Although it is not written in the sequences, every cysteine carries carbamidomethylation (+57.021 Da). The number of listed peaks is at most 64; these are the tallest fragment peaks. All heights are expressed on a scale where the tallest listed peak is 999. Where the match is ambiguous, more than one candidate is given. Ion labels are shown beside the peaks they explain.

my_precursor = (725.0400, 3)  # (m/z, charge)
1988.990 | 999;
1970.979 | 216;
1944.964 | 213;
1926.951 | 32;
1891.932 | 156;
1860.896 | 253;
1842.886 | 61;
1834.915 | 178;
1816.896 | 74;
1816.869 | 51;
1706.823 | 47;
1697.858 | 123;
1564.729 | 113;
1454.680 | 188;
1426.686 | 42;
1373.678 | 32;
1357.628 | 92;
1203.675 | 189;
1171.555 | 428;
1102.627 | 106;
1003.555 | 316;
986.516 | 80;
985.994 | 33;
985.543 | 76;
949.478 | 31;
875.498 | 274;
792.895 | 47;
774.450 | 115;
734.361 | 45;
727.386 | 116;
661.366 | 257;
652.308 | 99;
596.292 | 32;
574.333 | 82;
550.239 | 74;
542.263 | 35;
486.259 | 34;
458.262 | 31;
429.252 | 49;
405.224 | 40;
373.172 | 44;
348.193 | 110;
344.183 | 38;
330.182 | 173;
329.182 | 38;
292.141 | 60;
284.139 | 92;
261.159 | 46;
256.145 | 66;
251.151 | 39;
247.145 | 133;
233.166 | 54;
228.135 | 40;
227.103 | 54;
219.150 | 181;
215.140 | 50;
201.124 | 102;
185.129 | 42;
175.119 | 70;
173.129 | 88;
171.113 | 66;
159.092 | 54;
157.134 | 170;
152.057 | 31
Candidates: unknown

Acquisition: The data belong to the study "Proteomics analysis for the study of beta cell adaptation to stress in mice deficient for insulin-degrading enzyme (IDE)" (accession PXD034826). Taxonomy: Mus musculus. The sample: strain: NOD; material: pancreatic islets. Protease used: trypsin. Instrument | timsTOF. Fragment m/z values are singly charged equivalents where a charge could be assigned, and as recorded otherwise.